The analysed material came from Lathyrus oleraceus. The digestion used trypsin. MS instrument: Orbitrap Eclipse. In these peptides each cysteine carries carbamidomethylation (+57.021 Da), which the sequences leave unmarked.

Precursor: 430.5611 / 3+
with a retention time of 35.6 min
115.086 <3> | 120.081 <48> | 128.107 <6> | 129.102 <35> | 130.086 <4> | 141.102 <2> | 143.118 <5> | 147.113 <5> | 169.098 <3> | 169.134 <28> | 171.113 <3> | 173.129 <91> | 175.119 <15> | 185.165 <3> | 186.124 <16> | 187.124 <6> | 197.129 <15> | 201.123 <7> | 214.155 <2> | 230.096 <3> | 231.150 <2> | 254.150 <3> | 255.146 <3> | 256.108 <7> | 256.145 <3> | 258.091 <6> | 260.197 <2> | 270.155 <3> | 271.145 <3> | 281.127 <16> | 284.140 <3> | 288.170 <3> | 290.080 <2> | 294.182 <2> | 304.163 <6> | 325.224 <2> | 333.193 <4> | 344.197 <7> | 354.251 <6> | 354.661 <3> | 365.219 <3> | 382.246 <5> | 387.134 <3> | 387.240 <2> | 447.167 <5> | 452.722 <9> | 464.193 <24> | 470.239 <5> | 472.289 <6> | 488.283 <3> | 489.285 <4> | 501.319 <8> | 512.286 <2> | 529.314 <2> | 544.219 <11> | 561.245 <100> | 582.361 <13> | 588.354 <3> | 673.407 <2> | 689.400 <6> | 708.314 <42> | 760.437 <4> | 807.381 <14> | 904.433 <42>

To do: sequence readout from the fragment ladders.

Precursor m/z 430.5611, charge 3+, neutral mass 1288.661 Da.

For the y series, read from the C-terminus and start from water plus a proton (19.018):
y1 175.119: +156.101 = R
y2 304.163: +129.044 = E
y3 464.193: +160.030 = C(+57.02)
y4 561.245: +97.052 = P
y5 708.314: +147.069 = F
y6 807.381: +99.067 = V
y7 904.433: +97.052 = P
Going from the last y ion to the whole peptide (MH+): 385.24 = an unread stretch

Start at 1.007 (a proton) and follow the b series from the N-terminus:
b2 201.123: +200.116 = a gap that could be L/I + S, or T + V
b ion 582.361: +381.238 = an unread stretch

The complement of y 904.433 lies 185.12 from b 201.123: a gap that could be G + K

What the steps support is <200.116><185.12>PVFPCER; they leave the rest open.

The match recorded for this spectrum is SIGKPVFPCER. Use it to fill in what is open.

200.116 = SI (calculated 200.116)
185.12 = GK (calculated 185.116)
Calculated mass 1288.660 Da; observed 1288.661 Da.

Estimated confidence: almost certain
Peak annotations:
- 175.119: y1
- 304.163: y2
- 464.193: y3
- 561.245: y4
- 281.127: y4^2+
- 708.314: y5
- 354.661: y5^2+
- 807.381: y6
- 904.433: y7
- 452.722: y7^2+
- 201.123: b2
- 582.361: b6
- 365.219: b7^2+
- 447.167: y3-NH3
- 544.219: y4-NH3
- 173.129: a2
- 143.118: internal-IG-CO
- 169.134: internal-PV-CO
- 171.113: internal-IG
- 186.124: internal-GK
- 197.129: internal-PV
- 230.096: internal-PC-CO
- 258.091: internal-PC
- 290.080: internal-CE
- 325.224: internal-KPV
- 344.197: internal-PVF
- 382.246: internal-GKPV
- 387.134: internal-PCE
- 472.289: internal-KPVF
- 120.081: immonium F